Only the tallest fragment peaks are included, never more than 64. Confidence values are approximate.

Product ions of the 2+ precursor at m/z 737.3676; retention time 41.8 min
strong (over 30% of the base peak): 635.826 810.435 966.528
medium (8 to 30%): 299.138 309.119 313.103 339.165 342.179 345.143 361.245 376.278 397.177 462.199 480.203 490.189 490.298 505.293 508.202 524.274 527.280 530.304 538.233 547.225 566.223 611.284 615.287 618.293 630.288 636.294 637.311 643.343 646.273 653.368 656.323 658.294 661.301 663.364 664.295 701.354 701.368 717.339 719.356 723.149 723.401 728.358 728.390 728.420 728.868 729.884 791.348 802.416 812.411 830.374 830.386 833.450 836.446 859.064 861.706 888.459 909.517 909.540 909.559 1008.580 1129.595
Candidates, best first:
#1 EGGTYGVSAFGSLTK | very strong
Modifications: none
Elemental formula: C65H100N16O23
Intensity explained: 35%
Bond coverage: 7 of 14
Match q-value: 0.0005
Residues the ladder does not order: E1-T4, A9-F10, G11-S12, L13-K15
Annotation: 345.143 b(4); 361.245 y(3); 490.189 b(5)-H2O; 505.293 y(5); 508.202 b(5); 547.225 b(6)-H2O; 635.826 y(13)-NH3^2+; 646.273 b(7)-H2O; 664.295 b(7); 723.401 y(7); 728.358 precursor-H2O^2+; 810.435 y(8); 909.517 y(9); 966.528 y(10); 1129.595 y(11)

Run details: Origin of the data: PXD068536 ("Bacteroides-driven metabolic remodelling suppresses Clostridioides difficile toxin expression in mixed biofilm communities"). Organism: Phocaeicola dorei CL02T00C15. Conditions of this sample: strain: CL02T00C15; medium: SAB+ broth. The digestion used trypsin. Mass spectrometer: timsTOF Pro.